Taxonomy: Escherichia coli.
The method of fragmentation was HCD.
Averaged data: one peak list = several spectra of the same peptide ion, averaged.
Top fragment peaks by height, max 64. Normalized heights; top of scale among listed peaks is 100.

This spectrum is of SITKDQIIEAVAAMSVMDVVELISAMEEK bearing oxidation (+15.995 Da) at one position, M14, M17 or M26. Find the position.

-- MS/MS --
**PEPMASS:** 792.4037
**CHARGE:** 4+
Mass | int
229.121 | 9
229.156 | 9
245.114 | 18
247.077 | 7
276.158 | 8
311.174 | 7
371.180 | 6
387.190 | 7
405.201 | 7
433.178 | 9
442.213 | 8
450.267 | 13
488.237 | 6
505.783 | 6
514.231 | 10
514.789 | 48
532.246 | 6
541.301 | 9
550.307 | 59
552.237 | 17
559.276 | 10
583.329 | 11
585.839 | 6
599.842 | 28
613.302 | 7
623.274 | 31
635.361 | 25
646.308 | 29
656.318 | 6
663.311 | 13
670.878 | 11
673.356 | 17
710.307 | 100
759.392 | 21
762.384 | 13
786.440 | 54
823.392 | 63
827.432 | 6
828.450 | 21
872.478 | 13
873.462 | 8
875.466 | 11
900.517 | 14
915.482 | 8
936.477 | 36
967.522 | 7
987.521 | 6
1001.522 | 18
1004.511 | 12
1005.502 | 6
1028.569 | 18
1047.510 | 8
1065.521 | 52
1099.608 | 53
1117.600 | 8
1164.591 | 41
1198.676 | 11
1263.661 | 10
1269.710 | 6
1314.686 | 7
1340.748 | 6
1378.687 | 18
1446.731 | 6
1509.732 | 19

Assigned site M26: SITKDQIIEAVAAMSVMDVVELISAM[+15.9949]EEK. There is a fit between y(6)+ at 710.307, y(7)+ at 823.392 and y(9)+ at 1065.521 and M26, and none between y(6)+ at 710.307, y(7)+ at 823.392 and y(9)+ at 1065.521 and M17. The signal assigned to y(6)+ at 710.307, y(7)+ at 823.392 and y(9)+ at 1065.521 is compatible with M26 and not with M14.

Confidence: high
Peaks accounted for: [(276.158, "y(2)+"), (405.201, "y(3)+"), (552.237, "y(4)+"), (623.274, "y(5)+"), (710.307, "y(6)+"), (823.392, "y(7)+"), (936.477, "y(8)+"), (1065.521, "y(9)+"), (1164.591, "y(10)+"), (1263.661, "y(11)+"), (1378.687, "y(12)+"), (1509.732, "y(13)+"), (673.356, "b(6)+"), (786.440, "b(7)+"), (450.267, "b(8)++"), (1028.569, "b(9)+"), (514.789, "b(9)++"), (1099.608, "b(10)+"), (550.307, "b(10)++"), (1198.676, "b(11)+"), (599.842, "b(11)++"), (1269.710, "b(12)+"), (635.361, "b(12)++"), (1340.748, "b(13)+"), (670.878, "b(13)++"), (387.190, "y(3)-H2O+"), (488.237, "y(4)-CH4SO+"), (559.276, "y(5)-CH4SO+"), (646.308, "y(6)-CH4SO+"), (759.392, "y(7)-CH4SO+"), (872.478, "y(8)-CH4SO+"), (1001.522, "y(9)-CH4SO+"), (1047.510, "y(9)-H2O+"), (1314.686, "y(12)-CH4SO+"), (505.783, "b(9)-H2O++"), (541.301, "b(10)-H2O++"), (229.121, "int VE"), (247.077, "int MD"), (433.178, "int SVMD")]